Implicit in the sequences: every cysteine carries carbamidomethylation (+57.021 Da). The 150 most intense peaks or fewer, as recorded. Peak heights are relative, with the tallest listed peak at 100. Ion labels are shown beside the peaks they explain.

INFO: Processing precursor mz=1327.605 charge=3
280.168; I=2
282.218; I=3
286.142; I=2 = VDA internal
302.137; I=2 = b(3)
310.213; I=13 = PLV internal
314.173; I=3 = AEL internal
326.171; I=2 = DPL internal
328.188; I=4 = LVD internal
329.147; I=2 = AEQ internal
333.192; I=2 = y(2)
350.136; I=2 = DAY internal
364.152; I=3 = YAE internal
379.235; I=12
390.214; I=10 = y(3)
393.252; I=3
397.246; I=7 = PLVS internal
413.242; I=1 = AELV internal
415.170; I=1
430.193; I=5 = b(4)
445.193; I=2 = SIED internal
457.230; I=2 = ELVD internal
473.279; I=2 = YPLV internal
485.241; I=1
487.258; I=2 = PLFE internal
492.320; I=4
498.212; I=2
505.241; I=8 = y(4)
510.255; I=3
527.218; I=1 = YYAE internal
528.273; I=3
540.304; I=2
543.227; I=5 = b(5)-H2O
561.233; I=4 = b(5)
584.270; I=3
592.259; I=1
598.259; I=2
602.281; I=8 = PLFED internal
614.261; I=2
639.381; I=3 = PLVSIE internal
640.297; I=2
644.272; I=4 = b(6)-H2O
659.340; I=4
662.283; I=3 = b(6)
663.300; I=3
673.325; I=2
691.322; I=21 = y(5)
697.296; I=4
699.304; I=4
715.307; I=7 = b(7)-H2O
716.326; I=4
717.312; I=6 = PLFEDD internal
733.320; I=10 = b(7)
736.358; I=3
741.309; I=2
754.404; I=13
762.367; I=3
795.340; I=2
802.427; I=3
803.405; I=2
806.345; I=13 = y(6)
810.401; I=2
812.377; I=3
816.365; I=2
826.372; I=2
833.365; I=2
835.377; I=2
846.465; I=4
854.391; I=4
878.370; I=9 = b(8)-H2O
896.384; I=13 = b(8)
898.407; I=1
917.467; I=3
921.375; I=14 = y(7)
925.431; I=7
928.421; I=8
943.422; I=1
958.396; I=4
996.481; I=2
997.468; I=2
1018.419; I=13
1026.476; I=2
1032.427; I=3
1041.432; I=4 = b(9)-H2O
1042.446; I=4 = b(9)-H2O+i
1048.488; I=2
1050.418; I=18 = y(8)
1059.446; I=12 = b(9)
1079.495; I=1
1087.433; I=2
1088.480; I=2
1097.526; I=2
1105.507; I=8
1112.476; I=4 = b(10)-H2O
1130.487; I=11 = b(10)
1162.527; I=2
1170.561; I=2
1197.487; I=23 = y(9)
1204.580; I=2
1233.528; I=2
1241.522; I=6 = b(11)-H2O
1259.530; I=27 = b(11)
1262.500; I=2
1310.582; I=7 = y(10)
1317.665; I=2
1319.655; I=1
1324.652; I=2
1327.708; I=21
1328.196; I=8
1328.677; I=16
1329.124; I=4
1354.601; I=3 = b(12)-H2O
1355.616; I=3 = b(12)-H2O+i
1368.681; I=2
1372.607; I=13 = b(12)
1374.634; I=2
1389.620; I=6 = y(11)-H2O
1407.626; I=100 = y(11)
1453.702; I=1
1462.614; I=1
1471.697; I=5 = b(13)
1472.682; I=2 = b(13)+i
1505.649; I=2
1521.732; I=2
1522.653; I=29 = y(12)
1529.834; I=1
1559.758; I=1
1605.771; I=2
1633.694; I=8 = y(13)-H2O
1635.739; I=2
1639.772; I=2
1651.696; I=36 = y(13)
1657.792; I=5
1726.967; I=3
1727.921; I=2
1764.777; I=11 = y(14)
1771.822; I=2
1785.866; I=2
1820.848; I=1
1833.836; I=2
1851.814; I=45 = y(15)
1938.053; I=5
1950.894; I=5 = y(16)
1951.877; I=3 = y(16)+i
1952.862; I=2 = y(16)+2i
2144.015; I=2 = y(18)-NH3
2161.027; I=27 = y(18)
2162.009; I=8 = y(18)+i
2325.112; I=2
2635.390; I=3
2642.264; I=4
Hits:
* TAEQMTAYYAELVDAYPLVSIEDPLFEDDWDGWK | 99%
Modifications: none; Chemical formula: C183H258N38O60S; From protein: Enolase (eno2, A0ABY3Z4Z2); Species: Streptomyces rimosus; Neutral mass: 3979.793 Da; Order not shown by the fragments: T1-E3, D14-Y16, P17-L18, W33-K34

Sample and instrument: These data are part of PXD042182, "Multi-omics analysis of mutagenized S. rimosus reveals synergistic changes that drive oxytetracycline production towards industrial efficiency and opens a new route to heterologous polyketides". Organism of origin: Streptomyces rimosus subsp. rimosus. Conditions of this sample: material: cells. Proteins were cut into peptides with trypsin. Analysis was carried out on Q Exactive HF. Fragment peaks have been charge-reduced to 1+ wherever their charge could be determined.